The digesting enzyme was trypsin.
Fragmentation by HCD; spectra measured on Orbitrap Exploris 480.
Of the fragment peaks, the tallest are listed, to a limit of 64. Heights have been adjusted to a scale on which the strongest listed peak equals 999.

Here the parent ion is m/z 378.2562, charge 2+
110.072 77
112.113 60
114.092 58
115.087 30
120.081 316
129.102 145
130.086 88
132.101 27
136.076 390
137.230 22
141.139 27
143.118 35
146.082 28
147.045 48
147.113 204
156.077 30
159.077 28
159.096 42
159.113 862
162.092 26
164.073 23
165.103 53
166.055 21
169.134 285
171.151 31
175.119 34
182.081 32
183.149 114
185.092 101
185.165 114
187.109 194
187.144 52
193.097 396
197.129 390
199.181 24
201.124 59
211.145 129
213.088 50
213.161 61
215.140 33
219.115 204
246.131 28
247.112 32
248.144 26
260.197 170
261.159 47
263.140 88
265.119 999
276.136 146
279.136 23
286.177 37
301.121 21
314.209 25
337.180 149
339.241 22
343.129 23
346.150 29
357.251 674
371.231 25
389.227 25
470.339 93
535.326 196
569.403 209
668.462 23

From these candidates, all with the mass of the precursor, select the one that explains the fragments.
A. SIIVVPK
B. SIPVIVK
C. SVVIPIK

C = SVVIPIK.

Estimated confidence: secure, 99%
Matched peaks: y1-H2O 129.10 | y1-NH3 130.09 | y1 147.11 | a2 159.11 | b2 187.11 | y2 260.20 | b3 286.18 | y3-H2O 339.24 | y3 357.25 | y4 470.34 | y5 569.40